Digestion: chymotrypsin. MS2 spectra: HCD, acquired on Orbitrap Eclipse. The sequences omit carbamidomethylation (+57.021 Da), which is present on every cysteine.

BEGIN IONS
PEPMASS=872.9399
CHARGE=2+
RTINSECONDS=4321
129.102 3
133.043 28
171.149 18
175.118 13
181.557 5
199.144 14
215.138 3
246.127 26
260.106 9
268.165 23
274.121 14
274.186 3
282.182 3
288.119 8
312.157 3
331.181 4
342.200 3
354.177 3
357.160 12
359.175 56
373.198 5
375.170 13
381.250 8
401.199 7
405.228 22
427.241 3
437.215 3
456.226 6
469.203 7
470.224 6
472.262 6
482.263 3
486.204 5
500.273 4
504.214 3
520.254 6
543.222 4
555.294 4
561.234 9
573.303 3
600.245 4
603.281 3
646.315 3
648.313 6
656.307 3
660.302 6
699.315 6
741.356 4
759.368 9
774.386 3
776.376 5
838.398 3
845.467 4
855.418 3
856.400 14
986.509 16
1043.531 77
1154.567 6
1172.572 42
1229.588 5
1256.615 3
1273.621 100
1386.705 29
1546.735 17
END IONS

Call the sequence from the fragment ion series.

The precursor at m/z 872.9399, charge 2+, has a neutral mass of 1743.865 Da.

y series | from C-terminus | start H2O + H+ (19.018):
y1 175.118: +156.100 = R
y2 274.186: +99.068 = V
y3 405.228: +131.042 = M
y4 520.254: +115.026 = D
y5 648.313: +128.059 = Q
y6 776.376: +128.063 = Q
y8 986.509: +210.133 = a gap that fits L/I + P (order open)
y9 1043.531: +57.022 = G
y10 1172.572: +129.041 = E
y11 1273.621: +101.049 = T
y12 1386.705: +113.084 = L/I
y13 1546.735: +160.030 = C(+57.02)
MH+ minus the last y ion: 198.14 = possibly V + V

b ladder from the N-terminus, baseline proton = 1.007:
b2 199.144: +198.137 = possibly V + V
b3 359.175: +160.031 = C(+57.02)
b4 472.262: +113.087 = L/I
b5 573.303: +101.041 = T
b? 759.368: +186.065 = a gap that fits W, or A + D, or E + G (order open)

Partial sequence: <gap 198.137>CLTEG<gap 210.133>QQDMVR. L = Leu or Ile.

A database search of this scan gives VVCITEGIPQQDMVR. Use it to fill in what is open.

The gap of 198.137 is VV, calculated 198.137.
The gap of 210.133 is IP, calculated 210.137.
Peptide mass: 1743.865 Da (calculated).

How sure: confident, 99%
Peak identities: 133.04 is immonium C(cam), 171.15 is a2, 175.12 is y1, 199.14 is b2, 215.14 is IT internal, 246.13 is CI-CO internal, 260.11 is VC internal, 268.17 is GIP internal, 274.12 is CI internal, 274.19 is y2, 288.12 is TEG internal, 331.18 is a3, 354.18 is PQQ internal, 357.16 is CIT-H2O internal, 359.18 is b3, 375.17 is CIT internal, 405.23 is y3, 437.22 is y7 2+, 469.20 is PQQD internal, 472.26 is b4, 504.21 is CITE internal, 520.25 is y4, 555.29 is b5-H2O, 573.30 is b5, 600.25 is PQQDM internal, 648.31 is y5, 699.32 is PQQDMV internal, 741.36 is b7-H2O, 759.37 is b7, 776.38 is y6, 855.42 is y7-H2O, 856.40 is y7-NH3, 986.51 is y8, 1043.53 is y9, 1154.57 is y10-H2O, 1172.57 is y10, 1273.62 is y11, 1386.71 is y12, 1546.74 is y13